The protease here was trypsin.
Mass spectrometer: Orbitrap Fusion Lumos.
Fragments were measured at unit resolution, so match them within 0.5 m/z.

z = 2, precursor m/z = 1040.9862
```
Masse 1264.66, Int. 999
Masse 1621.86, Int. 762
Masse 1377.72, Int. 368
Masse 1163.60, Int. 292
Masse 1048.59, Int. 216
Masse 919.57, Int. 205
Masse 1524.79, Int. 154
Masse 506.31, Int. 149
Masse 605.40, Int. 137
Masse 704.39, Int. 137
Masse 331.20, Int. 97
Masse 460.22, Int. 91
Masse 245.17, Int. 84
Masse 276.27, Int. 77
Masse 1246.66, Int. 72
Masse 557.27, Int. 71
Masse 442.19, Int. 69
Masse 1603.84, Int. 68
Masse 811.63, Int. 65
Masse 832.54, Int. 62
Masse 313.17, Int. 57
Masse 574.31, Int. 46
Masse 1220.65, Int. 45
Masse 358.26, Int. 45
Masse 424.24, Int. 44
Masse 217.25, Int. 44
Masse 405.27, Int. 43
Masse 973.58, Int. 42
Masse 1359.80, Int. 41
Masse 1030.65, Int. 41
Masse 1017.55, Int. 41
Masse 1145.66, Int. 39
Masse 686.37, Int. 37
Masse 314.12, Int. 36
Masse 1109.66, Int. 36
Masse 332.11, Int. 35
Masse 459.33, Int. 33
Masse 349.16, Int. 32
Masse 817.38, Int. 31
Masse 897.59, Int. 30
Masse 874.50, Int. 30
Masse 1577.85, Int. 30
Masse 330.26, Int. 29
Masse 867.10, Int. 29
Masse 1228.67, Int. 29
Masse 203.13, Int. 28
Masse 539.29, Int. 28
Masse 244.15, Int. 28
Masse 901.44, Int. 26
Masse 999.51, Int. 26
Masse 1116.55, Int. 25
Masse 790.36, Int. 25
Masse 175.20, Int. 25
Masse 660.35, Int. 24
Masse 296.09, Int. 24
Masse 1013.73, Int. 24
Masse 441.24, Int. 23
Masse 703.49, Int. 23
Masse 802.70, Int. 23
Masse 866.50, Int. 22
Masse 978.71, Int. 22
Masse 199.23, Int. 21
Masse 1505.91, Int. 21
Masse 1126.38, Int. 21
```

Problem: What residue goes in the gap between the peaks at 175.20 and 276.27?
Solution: The two peaks differ by 101.07; this matches threonine (T), residue mass 101.05.

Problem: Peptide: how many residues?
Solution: Peptide length = 18 residues.

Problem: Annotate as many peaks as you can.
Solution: 175.20 y1, 276.27 y2, 405.27 y3, 506.31 y4, 605.40 y5, 832.54 y7, 919.57 y8, 1048.59 y9, 1163.60 y10, 1264.66 y11, 1377.72 y12, 1524.79 y13, 1621.86 y14, 811.63 y14^2, 217.25 b2, 460.22 b4, 557.27 b5, 817.38 b7, 1030.65 y9-18, 1246.66 y11-18, 1603.84 y14-18, 199.23 b2-18, 442.19 b4-18, 539.29 b5-18, 686.37 b6-18, 901.44 b8-17, 704.39 b6 or y6

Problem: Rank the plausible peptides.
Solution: [Acetyl]-SSDQPFITDESQVVTETR
Probability: 0.99

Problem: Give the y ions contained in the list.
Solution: y1, y2, y3, y4, y5, y7, y8, y9, y10, y11, y12, y13 and y14.

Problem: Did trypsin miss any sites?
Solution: It has none.